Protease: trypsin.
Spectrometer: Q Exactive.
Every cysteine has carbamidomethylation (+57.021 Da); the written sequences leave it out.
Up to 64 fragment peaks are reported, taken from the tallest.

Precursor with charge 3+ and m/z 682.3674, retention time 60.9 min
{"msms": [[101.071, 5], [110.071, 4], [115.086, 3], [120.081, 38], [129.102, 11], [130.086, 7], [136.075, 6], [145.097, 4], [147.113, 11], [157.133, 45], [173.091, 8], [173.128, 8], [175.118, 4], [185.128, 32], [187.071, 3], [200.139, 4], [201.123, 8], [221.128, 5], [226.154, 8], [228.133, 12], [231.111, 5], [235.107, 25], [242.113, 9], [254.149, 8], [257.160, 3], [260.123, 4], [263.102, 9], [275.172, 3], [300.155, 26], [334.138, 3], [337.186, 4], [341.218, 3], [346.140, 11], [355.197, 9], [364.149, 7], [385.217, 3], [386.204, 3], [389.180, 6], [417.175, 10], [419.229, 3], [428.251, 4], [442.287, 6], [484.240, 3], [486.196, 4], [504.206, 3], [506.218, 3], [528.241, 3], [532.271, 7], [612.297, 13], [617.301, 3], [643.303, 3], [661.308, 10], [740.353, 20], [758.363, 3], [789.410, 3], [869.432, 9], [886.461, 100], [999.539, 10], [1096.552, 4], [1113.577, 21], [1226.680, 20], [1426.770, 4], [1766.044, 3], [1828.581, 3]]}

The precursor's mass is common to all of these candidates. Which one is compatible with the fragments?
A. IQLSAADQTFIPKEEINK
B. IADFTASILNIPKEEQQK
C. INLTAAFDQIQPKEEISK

Chosen: B (IADFTASILNIPKEEQQK).

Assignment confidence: firm
Assignments: 101.071 imm Q; 120.081 imm F; 129.102 y1-H2O; 130.086 y1-NH3; 145.097 internal TA-CO; 147.113 y1; 157.133 a2; 173.091 internal TA; 173.128 internal SI-CO; 185.128 b2; 187.071 internal AD; 200.139 internal LN-CO; 201.123 internal SI; 226.154 internal PK; 228.133 internal LN; 235.107 internal DF-CO; 242.113 internal TAS-H2O; 257.160 y2-H2O; 260.123 internal TAS; 263.102 internal DF; 275.172 y2; 300.155 b3; 334.138 internal ADF; 337.186 internal PKE-H2O; 341.218 internal ILN; 346.140 internal DFT-H2O; 355.197 internal PKE; 364.149 internal DFT; 385.217 y3-H2O; 386.204 y3-NH3; 428.251 internal SILN; 484.240 internal PKEE; 532.271 y4; 612.297 internal PKEEQ; 643.303 y5-H2O; 661.308 y5; 740.353 internal PKEEQQ; 789.410 y6; 869.432 y7-NH3; 886.461 y7; 999.539 y8; 1096.552 y9-NH3; 1113.577 y9; 1226.680 y10; 1426.770 y12